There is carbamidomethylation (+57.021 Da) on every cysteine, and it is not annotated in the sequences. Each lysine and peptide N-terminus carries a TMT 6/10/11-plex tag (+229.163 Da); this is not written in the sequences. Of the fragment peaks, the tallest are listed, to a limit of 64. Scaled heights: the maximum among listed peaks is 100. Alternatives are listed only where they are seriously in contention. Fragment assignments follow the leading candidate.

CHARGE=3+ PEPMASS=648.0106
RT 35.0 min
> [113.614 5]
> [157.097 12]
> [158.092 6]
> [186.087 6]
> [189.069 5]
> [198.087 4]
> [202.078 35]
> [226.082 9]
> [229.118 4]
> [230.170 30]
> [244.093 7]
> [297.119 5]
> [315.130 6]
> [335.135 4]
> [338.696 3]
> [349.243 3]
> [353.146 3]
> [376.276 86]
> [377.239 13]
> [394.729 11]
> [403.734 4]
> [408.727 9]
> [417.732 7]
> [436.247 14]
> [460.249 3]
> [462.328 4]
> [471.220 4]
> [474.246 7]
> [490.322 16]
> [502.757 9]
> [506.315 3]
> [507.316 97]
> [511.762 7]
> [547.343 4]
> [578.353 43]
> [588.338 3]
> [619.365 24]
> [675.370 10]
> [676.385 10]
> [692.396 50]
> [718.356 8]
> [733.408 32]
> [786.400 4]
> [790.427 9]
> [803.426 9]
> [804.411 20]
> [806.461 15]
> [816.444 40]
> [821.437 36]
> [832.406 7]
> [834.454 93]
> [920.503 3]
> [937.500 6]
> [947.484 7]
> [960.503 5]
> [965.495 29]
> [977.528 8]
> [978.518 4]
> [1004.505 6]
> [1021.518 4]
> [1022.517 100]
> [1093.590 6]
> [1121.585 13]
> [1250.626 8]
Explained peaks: [(1022.517, "b(8)"), (507.316, "y(2)"), (834.454, "b(6)"), (376.276, "y(1)"), (692.396, "y(4)"), (578.353, "y(3)"), (816.444, "b(6)-H2O"), (821.437, "y(5)"), (733.408, "b(5)"), (230.170, "whole tag"), (965.495, "b(7)"), (619.365, "b(3)"), (804.411, "y(5)-NH3"), (490.322, "b(2)"), (806.461, "a(6)"), (377.239, "b(1)"), (1121.585, "b(9)"), (157.097, "int. GV"), (675.370, "y(4)-NH3"), (676.385, "b(4)"), (226.082, "int. EN-H2O"), (803.426, "y(5)-H2O"), (977.528, "y(7)"), (1250.626, "b(10)"), (947.484, "b(7)-H2O"), (244.093, "int. EN"), (937.500, "a(7)"), (186.087, "int. NA"), (1004.505, "b(8)-H2O"), (315.130, "int. ENA"), (158.092, "int. NA-CO"), (1093.590, "a(9)"), (189.069, "int. MG"), (960.503, "y(7)-NH3"), (297.119, "int. ENA-H2O"), (229.118, "int. VE"), (462.328, "a(2)"), (349.243, "a(1)"), (920.503, "y(6)")]
Possible identities:
1) FIEGGTMGVENAMK [very strong]
Calculated monoisotopic mass: 1941.0106 Da; Matched intensity: 83%; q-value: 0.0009; Observed mass: 1941.010 Da; Specificity: one end was not made by the enzyme

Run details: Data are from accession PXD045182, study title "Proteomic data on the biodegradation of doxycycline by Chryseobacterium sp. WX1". The origin of the sample is Chryseobacterium sp. P567. Recorded for this sample: strain: WX1; material: cells; time: 24 h; medium: doxycycline degradation medium. For digestion, trypsin was used. How were the spectra acquired? On Orbitrap Exploris 480, using HCD.